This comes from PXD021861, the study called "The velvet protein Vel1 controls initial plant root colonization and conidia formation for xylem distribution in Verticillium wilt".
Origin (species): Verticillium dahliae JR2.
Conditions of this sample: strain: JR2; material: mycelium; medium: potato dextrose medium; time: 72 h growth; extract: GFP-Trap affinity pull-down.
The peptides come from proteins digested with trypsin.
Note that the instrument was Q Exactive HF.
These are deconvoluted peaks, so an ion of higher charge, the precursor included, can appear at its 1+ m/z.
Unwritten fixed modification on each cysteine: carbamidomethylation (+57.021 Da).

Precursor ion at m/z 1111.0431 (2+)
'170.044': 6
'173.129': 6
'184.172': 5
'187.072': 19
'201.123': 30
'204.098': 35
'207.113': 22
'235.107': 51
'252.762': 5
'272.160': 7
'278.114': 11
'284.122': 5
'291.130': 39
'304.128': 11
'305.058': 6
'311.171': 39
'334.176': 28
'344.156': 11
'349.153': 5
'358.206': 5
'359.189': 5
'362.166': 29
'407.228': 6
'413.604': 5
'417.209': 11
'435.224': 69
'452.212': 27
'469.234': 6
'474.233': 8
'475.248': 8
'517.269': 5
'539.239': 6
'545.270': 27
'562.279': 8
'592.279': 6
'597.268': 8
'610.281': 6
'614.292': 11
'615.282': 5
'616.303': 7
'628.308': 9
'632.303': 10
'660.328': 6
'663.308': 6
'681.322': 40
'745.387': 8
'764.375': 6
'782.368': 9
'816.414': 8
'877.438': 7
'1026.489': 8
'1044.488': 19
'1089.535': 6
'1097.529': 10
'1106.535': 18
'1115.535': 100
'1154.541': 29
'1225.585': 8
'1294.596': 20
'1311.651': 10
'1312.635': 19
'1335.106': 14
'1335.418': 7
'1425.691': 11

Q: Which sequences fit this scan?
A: AYVTPEGPASAAPVNYASLASGQ - firm

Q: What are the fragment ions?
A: 204.098 (y2), 291.130 (y3), 362.166 (y4), 475.248 (y5), 562.279 (y6), 1106.535 (y11), 235.107 (b2), 334.176 (b3), 435.224 (b4), 1044.488 (b11), 1115.535 (b12), 1311.651 (b14), 1425.691 (b15), 187.072 (y2-17), 344.156 (y4-18), 616.303 (y7-17), 1089.535 (y11-17), 417.209 (b4-18), 1026.489 (b11-18), 1097.529 (b12-18), 207.113 (a2), 407.228 (a4), 173.129 (int. VT-28), 201.123 (int. VT), 272.160 (int. ASL), 278.114 (int. NY), 284.122 (int. PEG), 311.171 (int. PVN), 359.189 (int. SLAS), 452.212 (int. PEGPA), 474.233 (int. PVNY), 545.270 (int. PVNYA), 632.303 (int. PVNYAS)